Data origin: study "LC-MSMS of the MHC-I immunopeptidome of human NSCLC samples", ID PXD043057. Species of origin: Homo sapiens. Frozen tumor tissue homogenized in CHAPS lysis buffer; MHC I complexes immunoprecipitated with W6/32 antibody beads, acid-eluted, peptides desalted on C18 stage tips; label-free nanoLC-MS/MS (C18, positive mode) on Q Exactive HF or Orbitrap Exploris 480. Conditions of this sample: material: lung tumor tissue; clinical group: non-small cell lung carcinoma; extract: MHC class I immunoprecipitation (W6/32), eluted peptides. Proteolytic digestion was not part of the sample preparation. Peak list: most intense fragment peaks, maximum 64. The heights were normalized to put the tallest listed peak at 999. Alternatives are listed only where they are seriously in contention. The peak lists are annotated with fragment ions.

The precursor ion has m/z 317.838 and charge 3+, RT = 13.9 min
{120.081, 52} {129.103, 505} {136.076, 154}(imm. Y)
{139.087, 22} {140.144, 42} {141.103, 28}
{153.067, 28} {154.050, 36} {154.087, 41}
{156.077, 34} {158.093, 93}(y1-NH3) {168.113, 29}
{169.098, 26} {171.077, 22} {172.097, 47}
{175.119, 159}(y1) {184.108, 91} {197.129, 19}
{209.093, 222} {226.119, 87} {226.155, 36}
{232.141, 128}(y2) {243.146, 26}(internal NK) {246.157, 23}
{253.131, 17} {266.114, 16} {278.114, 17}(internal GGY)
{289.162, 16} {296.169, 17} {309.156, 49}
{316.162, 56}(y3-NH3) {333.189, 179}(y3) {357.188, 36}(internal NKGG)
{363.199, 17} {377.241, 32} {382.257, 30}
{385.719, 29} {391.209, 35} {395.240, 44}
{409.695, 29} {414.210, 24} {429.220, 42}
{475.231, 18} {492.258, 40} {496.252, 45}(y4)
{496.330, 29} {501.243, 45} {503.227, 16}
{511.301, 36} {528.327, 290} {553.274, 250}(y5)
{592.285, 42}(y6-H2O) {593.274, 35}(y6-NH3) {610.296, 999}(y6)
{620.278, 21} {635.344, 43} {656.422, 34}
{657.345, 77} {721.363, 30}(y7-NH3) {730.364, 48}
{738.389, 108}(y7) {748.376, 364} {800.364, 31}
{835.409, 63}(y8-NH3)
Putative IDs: {"VNKGGYTGR": "confident"}
Modified residues: none
Theoretical neutral mass: 950.4934 Da
Explained intensity: 46%
Bonds covered: 7 of 8
Protein match: Schlafen family member 5 (SLFN5, Q08AF3)
Location: 479-487
Stretches of unproven order: V1-N2